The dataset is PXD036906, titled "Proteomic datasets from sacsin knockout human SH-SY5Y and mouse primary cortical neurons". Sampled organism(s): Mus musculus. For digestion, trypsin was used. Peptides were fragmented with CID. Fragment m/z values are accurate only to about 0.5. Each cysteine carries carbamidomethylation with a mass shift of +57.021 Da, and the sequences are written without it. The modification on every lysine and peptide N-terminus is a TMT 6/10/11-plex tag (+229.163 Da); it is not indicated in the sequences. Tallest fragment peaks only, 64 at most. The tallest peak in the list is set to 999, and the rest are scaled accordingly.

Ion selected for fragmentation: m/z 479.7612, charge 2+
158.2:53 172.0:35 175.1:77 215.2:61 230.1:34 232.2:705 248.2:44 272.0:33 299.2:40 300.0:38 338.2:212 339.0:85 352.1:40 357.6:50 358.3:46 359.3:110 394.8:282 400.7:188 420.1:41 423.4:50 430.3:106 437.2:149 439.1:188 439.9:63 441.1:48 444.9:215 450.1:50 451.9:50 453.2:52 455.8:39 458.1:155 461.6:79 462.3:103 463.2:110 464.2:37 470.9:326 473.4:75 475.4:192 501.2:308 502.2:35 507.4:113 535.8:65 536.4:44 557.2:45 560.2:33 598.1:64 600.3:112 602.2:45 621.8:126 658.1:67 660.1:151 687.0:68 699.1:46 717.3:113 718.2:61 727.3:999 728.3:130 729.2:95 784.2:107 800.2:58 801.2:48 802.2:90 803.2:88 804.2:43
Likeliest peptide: EAAPEGR
Estimated confidence: highly likely
Not ruled out: nothing close
PTMs: only the fixed ones; Molecular formula: C37[13C]4H68N11[15N]O14; Mass error: -0.4 ppm; Intensity explained: 44%; Bonds covered: 5 of 6; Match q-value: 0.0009; Neutral mass: 957.508 Da; Residues the ladder does not order: P4-E5
Peak assignments: y1 (175.1); y2 (232.2); b1 (359.3); b2 (430.3); y4 (458.1); precursor-H2O²⁺ (470.9); a3 (473.4); b3 (501.2); b3 iso1 (502.2); y6 (600.3); b5 (727.3); b5 iso1 (728.3); b6 (784.2)